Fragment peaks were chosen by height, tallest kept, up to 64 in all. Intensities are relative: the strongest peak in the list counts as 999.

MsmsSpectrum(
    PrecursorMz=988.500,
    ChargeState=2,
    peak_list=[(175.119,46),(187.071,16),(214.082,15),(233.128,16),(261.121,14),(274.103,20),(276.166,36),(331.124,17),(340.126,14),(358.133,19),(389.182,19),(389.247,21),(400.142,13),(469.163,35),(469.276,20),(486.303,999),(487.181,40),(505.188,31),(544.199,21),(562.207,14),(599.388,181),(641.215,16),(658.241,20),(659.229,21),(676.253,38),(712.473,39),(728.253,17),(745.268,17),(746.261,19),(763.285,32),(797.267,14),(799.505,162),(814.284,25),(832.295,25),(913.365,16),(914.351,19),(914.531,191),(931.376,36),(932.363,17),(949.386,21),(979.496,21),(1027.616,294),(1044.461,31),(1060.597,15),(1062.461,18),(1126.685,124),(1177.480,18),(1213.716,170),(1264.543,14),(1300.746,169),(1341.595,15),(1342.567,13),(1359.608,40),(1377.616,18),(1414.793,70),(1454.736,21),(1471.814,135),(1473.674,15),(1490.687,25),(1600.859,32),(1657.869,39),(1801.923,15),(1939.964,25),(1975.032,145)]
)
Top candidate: SSGSGEGNSSVLDSIIPLTR
Confidence: very strong, 99%
PTMs: none; Calculated mass: 1974.9858 Da; Share of listed intensity explained: 88%; Bond coverage: 17 of 19; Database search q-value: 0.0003; Precursor neutral mass: 1974.985 Da; Order taken from the database: G3-S4
Peak identities: [(175.119, "y1"), (276.166, "y2"), (389.247, "y3"), (486.303, "y4"), (599.388, "y5"), (712.473, "y6"), (799.505, "y7"), (914.531, "y8"), (1027.616, "y9"), (1126.685, "y10"), (1213.716, "y11"), (1300.746, "y12"), (1414.793, "y13"), (1471.814, "y14"), (1600.859, "y15"), (1657.869, "y16"), (1801.923, "y18"), (505.188, "b6"), (562.207, "b7"), (676.253, "b8"), (763.285, "b9"), (949.386, "b11"), (1062.461, "b12"), (1264.543, "b14"), (1377.616, "b15"), (1490.687, "b16"), (469.276, "y4-NH3"), (214.082, "b3-H2O"), (358.133, "b5-H2O"), (487.181, "b6-H2O"), (544.199, "b7-H2O"), (658.241, "b8-H2O"), (659.229, "b8-NH3"), (745.268, "b9-H2O"), (746.261, "b9-NH3"), (832.295, "b10-H2O"), (931.376, "b11-H2O"), (932.363, "b11-NH3"), (1044.461, "b12-H2O"), (1359.608, "b15-H2O"), (1473.674, "b16-NH3"), (979.496, "parent-H2O 2+"), (187.071, "internal-GE"), (274.103, "internal-SGE"), (331.124, "internal-GSGE")]

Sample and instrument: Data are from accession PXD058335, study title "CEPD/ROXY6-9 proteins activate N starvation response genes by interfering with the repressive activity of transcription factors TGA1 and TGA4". This one is from Arabidopsis thaliana. Sample conditions: strain: Col-0; material: root; treatment: biotin 150 µM, 1 h; extract: streptavidin pull-down of biotinylated proteins. The proteins were cleaved with trypsin. Note that the instrument was Q Exactive HF. Fragment peaks have been charge-reduced to 1+ wherever their charge could be determined.